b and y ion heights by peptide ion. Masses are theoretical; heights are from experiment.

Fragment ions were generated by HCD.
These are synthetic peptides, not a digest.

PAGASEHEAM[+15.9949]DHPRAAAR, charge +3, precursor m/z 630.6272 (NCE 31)
169.0972:12 = b2
175.1190:5 = y1
226.1186:16 = b3
297.1557:14 = b4
321.1957:5 = y6²⁺
389.7252:100 = y7²⁺
447.2386:3 = y8²⁺
556.2749:8 = y10²⁺
620.7962:17 = y11²⁺
650.2892:5 = b7
689.3257:35 = y12²⁺
753.8470:6 = y13²⁺
778.4431:20 = y7
797.3630:33 = y14²⁺
861.3923:43 = y16²⁺
896.9108:35 = y17²⁺
1112.4313:12 = b11

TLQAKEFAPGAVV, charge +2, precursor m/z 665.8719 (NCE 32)
118.0863:9 = y1
215.1390:52 = b2
217.1547:73 = y2
343.1976:31 = b3
414.2347:20 = b4
442.2660:100 = y5
445.2425:3 = b8²⁺
493.7689:9 = b9²⁺
513.3031:17 = y6
522.2797:31 = b10²⁺
542.3297:6 = b5
557.7982:12 = b11²⁺
671.3723:15 = b6
818.4407:22 = b7
889.4778:97 = b8
917.5091:7 = y9
988.5462:11 = y10
1043.5520:32 = b10
1114.5891:88 = b11
1116.6047:7 = y11
1213.6576:4 = b12

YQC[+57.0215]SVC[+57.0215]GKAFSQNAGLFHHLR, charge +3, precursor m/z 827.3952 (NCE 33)
175.1190:77 = y1
281.6641:16 = y4²⁺
288.2030:31 = y2
292.1292:100 = b2
425.2619:80 = y3
452.1598:18 = b3
562.3209:46 = y4
709.3893:73 = y5
841.9473:29 = y15²⁺
879.4948:93 = y7
921.9626:46 = y16²⁺
950.5319:40 = y8
971.4969:18 = y17²⁺
1064.5748:50 = y9
1095.0282:42 = y19²⁺
1192.6334:25 = y10
1279.6654:50 = y11
1426.7339:42 = y12
1497.7710:46 = y13